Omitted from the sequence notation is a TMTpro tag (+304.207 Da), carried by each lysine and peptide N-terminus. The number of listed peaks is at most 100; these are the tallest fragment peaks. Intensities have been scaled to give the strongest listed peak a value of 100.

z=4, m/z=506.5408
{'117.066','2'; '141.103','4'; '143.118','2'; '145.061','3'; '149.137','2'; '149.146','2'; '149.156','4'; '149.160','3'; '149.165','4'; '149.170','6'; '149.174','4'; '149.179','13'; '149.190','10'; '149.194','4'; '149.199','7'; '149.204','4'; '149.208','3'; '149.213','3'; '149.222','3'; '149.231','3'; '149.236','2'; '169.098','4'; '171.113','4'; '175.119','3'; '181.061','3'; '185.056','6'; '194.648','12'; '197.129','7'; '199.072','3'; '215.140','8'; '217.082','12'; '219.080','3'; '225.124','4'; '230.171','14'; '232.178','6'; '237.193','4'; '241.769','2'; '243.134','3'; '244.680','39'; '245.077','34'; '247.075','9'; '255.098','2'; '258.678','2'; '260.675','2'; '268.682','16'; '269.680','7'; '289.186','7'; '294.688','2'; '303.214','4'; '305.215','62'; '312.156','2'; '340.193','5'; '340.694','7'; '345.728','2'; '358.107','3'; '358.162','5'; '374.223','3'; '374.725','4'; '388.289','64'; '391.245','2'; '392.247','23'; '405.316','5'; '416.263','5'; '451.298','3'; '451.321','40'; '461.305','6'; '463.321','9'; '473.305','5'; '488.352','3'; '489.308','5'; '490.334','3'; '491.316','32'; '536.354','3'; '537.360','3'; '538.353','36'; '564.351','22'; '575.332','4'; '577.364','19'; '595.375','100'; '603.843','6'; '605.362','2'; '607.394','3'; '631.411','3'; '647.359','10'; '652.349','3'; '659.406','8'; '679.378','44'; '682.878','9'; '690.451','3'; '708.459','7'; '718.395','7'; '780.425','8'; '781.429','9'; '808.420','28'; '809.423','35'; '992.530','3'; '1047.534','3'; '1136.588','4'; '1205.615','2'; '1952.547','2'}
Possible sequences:
1. SVPAASGGDKEAVAR (90%)
Precursor error: -0.7 ppm; Explained intensity: 19%; Cleavages seen: 10 of 14; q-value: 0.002; Organism: Mus musculus
Ion assignments: [(175.119, "y1"), (416.263, "y4"), (489.308, "y6(2+)"), (575.332, "y8(2+)"), (603.843, "y9(2+)"), (647.359, "y10(2+)"), (682.878, "y11(2+)"), (718.395, "y12(2+)"), (392.247, "b1"), (491.316, "b2"), (659.406, "b4"), (473.305, "b2-H2O"), (463.321, "a2"), (631.411, "a4"), (305.215, "whole tag")]

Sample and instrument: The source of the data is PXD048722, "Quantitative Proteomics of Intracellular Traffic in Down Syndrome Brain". The sample originates from Mus musculus. Sample details: strain: Ts65Dn x B6C3F1 offspring; material: cerebral cortex synaptic fraction; extract: Triton-insoluble synaptic fraction. The proteins had been digested by trypsin. Analysis was carried out on Orbitrap Fusion.